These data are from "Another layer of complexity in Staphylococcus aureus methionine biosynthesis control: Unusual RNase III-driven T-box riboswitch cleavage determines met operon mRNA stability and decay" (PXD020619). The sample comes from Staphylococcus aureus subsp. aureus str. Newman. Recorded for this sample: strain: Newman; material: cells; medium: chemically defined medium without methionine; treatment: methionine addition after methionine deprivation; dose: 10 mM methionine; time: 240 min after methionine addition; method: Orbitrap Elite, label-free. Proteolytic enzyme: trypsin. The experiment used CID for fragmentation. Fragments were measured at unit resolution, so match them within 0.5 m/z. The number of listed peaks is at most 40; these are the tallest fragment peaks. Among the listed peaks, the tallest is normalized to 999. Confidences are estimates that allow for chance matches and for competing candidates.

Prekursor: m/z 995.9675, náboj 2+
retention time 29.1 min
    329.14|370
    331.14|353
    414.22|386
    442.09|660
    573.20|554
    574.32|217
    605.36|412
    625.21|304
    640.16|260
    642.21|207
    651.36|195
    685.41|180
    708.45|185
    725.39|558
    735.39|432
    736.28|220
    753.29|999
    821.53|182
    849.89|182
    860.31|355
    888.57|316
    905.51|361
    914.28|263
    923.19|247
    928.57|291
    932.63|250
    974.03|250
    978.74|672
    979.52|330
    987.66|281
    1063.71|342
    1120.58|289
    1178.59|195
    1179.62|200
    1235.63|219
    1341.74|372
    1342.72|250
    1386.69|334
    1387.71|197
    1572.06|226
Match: SK[+57.0215]FTEYDNKTDESIEK
Confidence: possible, 40%
Close rivals: [+57.0215]-SKFTEYDNKTDESIEK (unlikely, 20%)
Localization is not certain.
Observed mass: 1989.920 Da
Ion assignments (best match):
    329.14|370 "n/a"
    331.14|353 "n/a"
    414.22|386 "n/a"
    442.09|660 "n/a"
    573.20|554 "n/a"
    574.32|217 "n/a"
    605.36|412 "y5"
    625.21|304 "n/a"
    640.16|260 "n/a"
    642.21|207 "n/a"
    651.36|195 "n/a"
    685.41|180 "n/a"
    708.45|185 "n/a"
    725.39|558 "n/a"
    735.39|432 "n/a"
    736.28|220 "n/a"
    753.29|999 "n/a"
    821.53|182 "y7"
    849.89|182 "n/a"
    860.31|355 "y14++"
    888.57|316 "n/a"
    905.51|361 "n/a"
    914.28|263 "n/a"
    923.19|247 "b15++"
    928.57|291 "b7"
    932.63|250 "y8-NH3"
    974.03|250 "n/a"
    978.74|672 "n/a"
    979.52|330 "n/a"
    987.66|281 "n/a"
    1063.71|342 "y9"
    1120.58|289 "n/a"
    1178.59|195 "y10"
    1179.62|200 "n/a"
    1235.63|219 "n/a"
    1341.74|372 "y11"
    1342.72|250 "y11 isotope"
    1386.69|334 "b11"
    1387.71|197 "b11 isotope"
    1572.06|226 "y13"